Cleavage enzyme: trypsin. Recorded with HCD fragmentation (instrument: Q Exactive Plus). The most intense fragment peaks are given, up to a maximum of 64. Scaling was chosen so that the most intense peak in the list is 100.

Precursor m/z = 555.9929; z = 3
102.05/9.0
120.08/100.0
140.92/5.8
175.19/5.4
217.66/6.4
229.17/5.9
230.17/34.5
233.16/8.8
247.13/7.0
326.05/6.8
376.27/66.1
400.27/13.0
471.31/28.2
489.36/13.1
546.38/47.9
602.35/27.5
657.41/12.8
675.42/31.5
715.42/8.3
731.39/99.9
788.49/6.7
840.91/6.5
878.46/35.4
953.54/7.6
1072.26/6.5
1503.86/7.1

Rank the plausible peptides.
[TMT6plex]-AVAMEFLEGLK[TMT6plex]
Match probability: 99%
Could also be: n/a

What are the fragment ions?
120.08 [imm. F] | 731.39 [b5] | 376.27 [y1] | 546.38 [y3] | 878.46 [b6] | 230.17 [whole tag] | 675.42 [y4] | 471.31 [b3] | 602.35 [b4] | 489.36 [y2] | 400.27 [b2] | 657.41 [y4-H2O] | 102.05 [imm. E]

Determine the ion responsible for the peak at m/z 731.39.
You are looking at b5 at m/z 731.39, which corresponds to the first 5 residues (AVAME), charge 1+.

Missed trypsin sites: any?
No missed cleavages.